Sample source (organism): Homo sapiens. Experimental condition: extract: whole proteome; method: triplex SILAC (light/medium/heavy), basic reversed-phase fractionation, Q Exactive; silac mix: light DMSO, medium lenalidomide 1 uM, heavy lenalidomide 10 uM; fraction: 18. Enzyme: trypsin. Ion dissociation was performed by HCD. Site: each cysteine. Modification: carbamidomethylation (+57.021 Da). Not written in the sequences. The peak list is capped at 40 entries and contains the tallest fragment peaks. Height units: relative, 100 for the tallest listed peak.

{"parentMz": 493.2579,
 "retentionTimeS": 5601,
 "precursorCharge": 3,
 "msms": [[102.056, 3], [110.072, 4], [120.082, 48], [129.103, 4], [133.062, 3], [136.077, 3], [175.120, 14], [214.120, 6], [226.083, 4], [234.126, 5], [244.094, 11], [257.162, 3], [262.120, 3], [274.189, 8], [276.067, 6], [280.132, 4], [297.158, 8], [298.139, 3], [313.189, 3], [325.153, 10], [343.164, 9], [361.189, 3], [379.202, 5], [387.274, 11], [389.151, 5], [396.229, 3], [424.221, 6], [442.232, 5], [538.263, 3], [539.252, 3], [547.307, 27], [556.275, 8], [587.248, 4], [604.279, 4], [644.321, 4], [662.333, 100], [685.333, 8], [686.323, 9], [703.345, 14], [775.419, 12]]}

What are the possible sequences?
ENVVNFIDCLVR, confident

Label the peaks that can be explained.
y1	175.12
y2	274.19
y3	387.27
y4	547.31
y5	662.33
y6	775.42
y9^3+	379.20
b2	244.09
b3	343.16
b4	442.23
b5	556.28
b6	703.35
y2-NH3	257.16
y5-H2O	644.32
b2-H2O	226.08
b3-H2O	325.15
b4-H2O	424.22
b5-H2O	538.26
b5-NH3	539.25
b6-H2O	685.33
b6-NH3	686.32
a1	102.06
int NV	214.12
int NF-CO	234.13
int NF	262.12
int DC	276.07
int NVV	313.19
int VNF	361.19
int IDC	389.15
imm. F	120.08